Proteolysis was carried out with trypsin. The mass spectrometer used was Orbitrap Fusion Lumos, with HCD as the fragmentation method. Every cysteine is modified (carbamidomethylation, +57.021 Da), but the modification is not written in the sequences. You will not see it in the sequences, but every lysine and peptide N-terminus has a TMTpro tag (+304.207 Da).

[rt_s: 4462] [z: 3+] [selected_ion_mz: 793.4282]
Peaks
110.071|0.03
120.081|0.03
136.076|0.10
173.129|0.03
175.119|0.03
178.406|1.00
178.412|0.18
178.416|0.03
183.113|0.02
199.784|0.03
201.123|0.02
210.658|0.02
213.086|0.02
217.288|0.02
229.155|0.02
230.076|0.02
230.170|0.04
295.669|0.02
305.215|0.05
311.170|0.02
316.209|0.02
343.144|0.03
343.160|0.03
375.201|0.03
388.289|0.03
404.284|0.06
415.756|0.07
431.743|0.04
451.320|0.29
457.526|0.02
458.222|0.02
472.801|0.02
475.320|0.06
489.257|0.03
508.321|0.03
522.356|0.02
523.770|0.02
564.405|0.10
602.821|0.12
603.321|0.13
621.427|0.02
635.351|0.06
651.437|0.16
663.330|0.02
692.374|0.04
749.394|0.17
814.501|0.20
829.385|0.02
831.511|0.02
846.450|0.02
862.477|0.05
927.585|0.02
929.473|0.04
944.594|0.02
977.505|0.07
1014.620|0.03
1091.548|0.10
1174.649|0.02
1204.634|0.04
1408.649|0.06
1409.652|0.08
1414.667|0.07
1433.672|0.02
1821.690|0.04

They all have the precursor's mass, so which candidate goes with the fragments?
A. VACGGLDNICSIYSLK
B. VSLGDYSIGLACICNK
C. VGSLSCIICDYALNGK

The answer is VACGGLDNICSIYSLK, option A.

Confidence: 99%
Ions assigned: 451.32 [y1 +K]; 564.41 [y2 +L]; 651.44 [y3 +S]; 814.50 [y4 +Y]; 927.59 [y5 +I]; 1014.62 [y6 +S]; 1174.65 [y7 +C]; 404.28 [b1 +V]; 475.32 [b2 +A]; 635.35 [b3 +C]; 692.37 [b4 +G]; 749.39 [b5 +G]; 862.48 [b6 +L]; 977.51 [b7 +D]; 1091.55 [b8 +N]; 1204.63 [b9 +I]; 343.16 [internal-LDN]; 136.08 [imm. Y]; 305.22 [whole tag]